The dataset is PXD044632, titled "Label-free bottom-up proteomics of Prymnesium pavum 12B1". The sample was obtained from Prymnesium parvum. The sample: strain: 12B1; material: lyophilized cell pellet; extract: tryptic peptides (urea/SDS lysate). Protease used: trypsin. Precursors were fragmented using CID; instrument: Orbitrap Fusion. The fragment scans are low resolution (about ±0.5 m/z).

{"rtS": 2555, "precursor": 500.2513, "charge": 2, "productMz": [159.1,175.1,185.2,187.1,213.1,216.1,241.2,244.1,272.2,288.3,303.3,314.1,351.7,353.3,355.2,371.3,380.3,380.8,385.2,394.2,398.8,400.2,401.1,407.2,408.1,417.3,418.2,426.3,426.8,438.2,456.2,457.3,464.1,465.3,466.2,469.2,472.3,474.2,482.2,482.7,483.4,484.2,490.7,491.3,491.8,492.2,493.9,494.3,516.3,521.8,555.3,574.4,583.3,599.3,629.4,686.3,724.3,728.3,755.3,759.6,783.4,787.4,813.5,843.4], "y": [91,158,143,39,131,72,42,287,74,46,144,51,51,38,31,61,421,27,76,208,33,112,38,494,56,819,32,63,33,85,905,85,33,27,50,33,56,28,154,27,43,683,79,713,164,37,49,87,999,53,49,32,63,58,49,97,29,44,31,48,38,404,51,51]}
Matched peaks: y1 = 175.1; y2 = 303.3; y3 = 417.3; y4 = 516.3; y5²⁺ = 351.7; y6²⁺ = 380.3; b2 = 241.2; b4 = 484.2; b5 = 583.3; y3-NH3 = 400.2; b4-H2O = 466.2; a2 = 213.1; a5 = 555.3; p-H2O²⁺ = 491.3; immonium W = 159.1; y3-NH3+i = 401.1; y3+i = 418.2
Putative peptide: (pyro)-QEGWVNKR
P(correct): 0.99
Modifications: cyclisation to pyroglutamate on the N-terminus | Formula: C44H66N14O13 | Monoisotopic mass: 998.4934 Da | Intensity explained: 49% | Bonds covered: 6 of 7 | From protein: peptidylprolyl isomerase (AB1Y20_022100, A0AB34JHT7) | Residues: 207-214 | Organism: Prymnesium parvum | Order taken from the database: Q1-E2